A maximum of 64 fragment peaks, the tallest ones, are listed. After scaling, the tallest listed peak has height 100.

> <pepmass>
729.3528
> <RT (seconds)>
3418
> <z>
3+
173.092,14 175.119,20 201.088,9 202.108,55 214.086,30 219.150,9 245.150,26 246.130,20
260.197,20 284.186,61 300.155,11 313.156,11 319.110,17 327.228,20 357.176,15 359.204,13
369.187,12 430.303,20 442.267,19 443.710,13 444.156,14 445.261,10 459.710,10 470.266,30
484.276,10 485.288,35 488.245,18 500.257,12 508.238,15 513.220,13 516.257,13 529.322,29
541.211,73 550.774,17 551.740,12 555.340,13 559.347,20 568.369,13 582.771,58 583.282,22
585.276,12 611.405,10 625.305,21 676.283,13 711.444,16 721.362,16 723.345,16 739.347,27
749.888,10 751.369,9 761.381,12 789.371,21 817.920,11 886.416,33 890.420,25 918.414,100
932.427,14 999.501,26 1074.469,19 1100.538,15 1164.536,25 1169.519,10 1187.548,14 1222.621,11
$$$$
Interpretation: EAYGMHLTNGILFNHESPR
Estimated confidence: almost certain
PTMs: none; Calculated mass: 2185.0375 Da; Mass error: -0.4 ppm; Order not fixed by the main ion series: E1-A2, Y3-M5, H6-G10, S17-P18
Identified fragments: 886.416 = y7; 739.347 = y6; 999.501 = y8; 625.305 = y5; 175.119 = y1; 1074.469 = b10; 488.245 = y4; 723.345 = parent-H2O^3; 173.092 = a2; 1187.548 = b11; 443.710 = y7^2; 359.204 = y3; 500.257 = y8^2; 585.276 = b11-H2O^2; 313.156 = y5^2; 817.920 = y14^2; 201.088 = b2

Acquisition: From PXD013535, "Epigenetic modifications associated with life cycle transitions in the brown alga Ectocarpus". Sample source (organism): Ectocarpus siliculosus. Recorded for this sample: strain: Ec32; material: histones from isolated nuclei; extract: acid-extracted histones, SDS-PAGE gel band, protease digest. The enzyme used for digestion was trypsin. MS2 spectra: HCD, acquired on Q Exactive HF-X.